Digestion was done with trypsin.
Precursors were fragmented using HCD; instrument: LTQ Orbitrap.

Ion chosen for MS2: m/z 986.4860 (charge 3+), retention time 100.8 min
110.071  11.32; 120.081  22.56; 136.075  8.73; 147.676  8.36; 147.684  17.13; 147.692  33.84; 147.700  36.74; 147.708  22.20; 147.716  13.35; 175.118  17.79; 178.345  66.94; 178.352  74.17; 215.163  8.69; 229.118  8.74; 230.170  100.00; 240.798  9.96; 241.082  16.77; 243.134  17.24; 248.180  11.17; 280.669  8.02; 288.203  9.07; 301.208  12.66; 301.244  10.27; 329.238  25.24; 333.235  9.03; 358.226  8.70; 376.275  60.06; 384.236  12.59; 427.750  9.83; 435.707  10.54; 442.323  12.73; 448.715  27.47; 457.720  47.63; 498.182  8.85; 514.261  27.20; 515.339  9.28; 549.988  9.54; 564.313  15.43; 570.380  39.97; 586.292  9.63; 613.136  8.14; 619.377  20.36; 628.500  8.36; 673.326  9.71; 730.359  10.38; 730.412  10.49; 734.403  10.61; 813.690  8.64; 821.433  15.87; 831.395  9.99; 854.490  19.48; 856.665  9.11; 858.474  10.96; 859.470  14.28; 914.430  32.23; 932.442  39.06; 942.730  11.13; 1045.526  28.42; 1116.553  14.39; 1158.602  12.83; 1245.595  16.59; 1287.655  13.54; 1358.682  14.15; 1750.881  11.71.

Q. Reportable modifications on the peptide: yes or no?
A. Yes, the peptide carries a TMT 6/10/11-plex tag on the N-terminus, carbamidomethylation on C4 and a TMT 6/10/11-plex tag on K21.

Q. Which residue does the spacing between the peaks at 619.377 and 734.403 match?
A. The gap is 115.026, which matches aspartate (D), residue mass 115.027.

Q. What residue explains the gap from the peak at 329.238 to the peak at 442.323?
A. The peaks are 113.085 apart, matching leucine or isoleucine (L/I) with residue mass 113.084.

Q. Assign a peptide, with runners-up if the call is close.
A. (+229.16)-VLQC(+57.02)QEEELTQMVSTMSDGWK(+229.16) (confidence 0.99)

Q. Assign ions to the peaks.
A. 230.170 [whole tag], 376.275 [y1], 570.380 [b3], 329.238 [b1], 619.377 [y3], 1245.595 [b8], 821.433 [y5], 1116.553 [b7], 1358.682 [b9], 442.323 [b2], 858.474 [b5], 734.403 [y4], 730.412 [b4], 301.244 [a1]